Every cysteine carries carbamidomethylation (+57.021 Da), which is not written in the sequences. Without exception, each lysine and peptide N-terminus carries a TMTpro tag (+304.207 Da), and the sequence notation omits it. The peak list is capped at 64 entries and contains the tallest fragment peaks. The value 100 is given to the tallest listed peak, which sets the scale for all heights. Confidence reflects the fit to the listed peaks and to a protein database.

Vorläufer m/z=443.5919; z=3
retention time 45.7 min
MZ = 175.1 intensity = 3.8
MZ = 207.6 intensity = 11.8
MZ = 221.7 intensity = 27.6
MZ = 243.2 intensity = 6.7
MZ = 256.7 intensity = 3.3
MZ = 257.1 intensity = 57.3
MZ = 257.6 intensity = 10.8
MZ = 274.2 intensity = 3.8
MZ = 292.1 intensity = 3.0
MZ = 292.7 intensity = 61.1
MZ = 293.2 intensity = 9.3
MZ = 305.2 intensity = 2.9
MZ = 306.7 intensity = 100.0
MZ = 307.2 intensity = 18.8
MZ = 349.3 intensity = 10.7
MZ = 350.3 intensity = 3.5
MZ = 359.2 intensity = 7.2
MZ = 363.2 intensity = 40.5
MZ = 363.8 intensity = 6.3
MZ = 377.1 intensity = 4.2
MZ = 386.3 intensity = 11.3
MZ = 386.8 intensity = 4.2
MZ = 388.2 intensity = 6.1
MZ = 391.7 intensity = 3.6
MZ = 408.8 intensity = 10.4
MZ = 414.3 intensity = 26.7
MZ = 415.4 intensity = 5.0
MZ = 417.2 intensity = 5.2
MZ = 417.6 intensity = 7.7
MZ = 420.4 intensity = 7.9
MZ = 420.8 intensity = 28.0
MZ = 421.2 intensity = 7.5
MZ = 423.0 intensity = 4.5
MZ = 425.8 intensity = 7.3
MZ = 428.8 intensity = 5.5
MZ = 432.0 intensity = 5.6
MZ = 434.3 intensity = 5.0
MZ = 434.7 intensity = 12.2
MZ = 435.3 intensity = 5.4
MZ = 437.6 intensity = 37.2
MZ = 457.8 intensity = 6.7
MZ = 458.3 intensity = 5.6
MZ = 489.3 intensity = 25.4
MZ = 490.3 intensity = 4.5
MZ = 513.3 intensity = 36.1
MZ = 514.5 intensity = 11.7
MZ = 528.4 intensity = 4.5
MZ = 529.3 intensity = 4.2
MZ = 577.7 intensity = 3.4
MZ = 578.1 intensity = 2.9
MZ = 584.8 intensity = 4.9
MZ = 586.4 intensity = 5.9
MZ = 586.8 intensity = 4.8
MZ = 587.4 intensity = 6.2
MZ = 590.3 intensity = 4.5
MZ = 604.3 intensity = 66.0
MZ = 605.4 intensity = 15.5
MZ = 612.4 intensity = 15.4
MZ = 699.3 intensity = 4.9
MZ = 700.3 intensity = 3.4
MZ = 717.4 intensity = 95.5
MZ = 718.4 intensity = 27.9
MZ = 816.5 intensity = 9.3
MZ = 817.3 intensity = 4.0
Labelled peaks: y1 = 175.1, b1^2 = 221.7, y2 = 274.2, b3^2 = 306.7, y6^2 = 359.2, b4^2 = 363.2, y3 = 388.2, y7^2 = 408.8, a1 = 414.3, b5^2 = 420.8, p-H2O^3 = 437.6, y4 = 489.3, y4 13C = 490.3, b2 = 513.3, b2 13C = 514.5, b7^2 = 528.4, y5-H2O = 586.4, y5 = 604.3, y5 13C = 605.4, b3 = 612.4, y6 = 717.4, y6 13C = 718.4, y7 = 816.5
Ranking:
1) HAVLDTNVR (confidence 99%)
Mods: only the fixed ones | Share of listed intensity explained: 63% | Backbone bonds with an ion: 8 of 8 | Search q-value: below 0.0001 | From protein: Adenine DNA glycosylase (KY5_4504c, A0A291QD25) | Taxon: Streptomyces formicae | Observed mass: 1327.754 Da

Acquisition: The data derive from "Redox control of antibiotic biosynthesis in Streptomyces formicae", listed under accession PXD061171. The sample originates from Streptomyces formicae. Peptides were produced with trypsin as the protease. Run on Orbitrap Eclipse, fragmented with CID. The fragment scans are low resolution (about ±0.5 m/z).